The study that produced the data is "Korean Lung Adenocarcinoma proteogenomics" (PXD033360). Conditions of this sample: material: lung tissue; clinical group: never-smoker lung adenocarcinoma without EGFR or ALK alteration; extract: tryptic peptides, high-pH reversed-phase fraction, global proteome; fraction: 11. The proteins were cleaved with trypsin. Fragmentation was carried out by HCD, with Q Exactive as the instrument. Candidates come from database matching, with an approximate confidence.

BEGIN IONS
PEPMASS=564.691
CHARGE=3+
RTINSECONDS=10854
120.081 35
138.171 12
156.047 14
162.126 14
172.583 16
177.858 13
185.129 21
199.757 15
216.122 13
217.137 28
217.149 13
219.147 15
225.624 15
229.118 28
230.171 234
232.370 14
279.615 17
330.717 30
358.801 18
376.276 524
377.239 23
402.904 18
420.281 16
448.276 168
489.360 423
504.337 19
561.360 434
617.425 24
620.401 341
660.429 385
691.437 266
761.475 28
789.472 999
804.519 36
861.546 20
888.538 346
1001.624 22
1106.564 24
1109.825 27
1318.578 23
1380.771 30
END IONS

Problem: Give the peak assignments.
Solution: 120.081 = Imm-F, 185.129 = internal AL, 229.118 = internal VE, 230.171 = tag ion, 376.276 = y1, 377.239 = b1, 420.281 = a2, 448.276 = b2, 489.360 = y2, 561.360 = b3, 620.401 = y3, 660.429 = b4, 691.437 = y4, 761.475 = a5, 789.472 = b5, 804.519 = y5, 888.538 = b6, 1001.624 = b7

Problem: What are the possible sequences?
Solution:
  [TMT6plex]-FALVEVIAMIK[TMT6plex] - 0.99

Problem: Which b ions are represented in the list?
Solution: b1, b2, b3, b4, b5, b6 and b7.

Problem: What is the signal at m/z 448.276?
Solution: The identity of the m/z 448.276 peak is b2: the first 2 residues (FA), charge 1+.